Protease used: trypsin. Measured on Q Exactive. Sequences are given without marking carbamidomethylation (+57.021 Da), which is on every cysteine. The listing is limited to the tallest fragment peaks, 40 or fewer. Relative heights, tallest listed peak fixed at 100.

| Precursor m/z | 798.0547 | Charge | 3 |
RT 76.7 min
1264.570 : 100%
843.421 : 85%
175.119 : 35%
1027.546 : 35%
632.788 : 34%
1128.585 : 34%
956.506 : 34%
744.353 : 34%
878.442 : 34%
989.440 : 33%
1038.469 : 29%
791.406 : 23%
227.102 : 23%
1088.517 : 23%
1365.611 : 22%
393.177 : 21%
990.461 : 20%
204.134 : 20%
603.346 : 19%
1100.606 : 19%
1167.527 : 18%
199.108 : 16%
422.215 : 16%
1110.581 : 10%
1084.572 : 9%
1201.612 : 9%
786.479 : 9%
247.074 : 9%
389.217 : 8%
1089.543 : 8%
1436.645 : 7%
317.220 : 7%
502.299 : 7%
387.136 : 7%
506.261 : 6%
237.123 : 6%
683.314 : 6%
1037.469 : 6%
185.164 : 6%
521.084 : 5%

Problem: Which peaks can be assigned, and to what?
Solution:
175.119	y1 +R
389.217	y3 +VD
502.299	y4 +I
603.346	y5 +T
791.406	y7 +GM
878.442	y8 +S
1038.469	y9 +C
1167.527	y10 +E
1264.570	y11 +P
632.788	y11 2+
1365.611	y12 +T
683.314	y12 2+
1436.645	y13 +A
744.353	b6
843.421	b7 +V
422.215	b7 2+
956.506	b8 +I
1027.546	b9 +A
1128.585	b10 +T
1110.581	b10-H2O
199.108	TP internal
227.102	PE internal
387.136	PEC internal

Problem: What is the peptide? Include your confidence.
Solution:
- TRDIEEVIATPECSGMTIVDR, probability 99%

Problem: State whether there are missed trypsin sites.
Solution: Count: 1. Location: after R2.

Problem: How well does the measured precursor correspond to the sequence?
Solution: Error in ppm: +0.5 (calculated m/z 798.0543).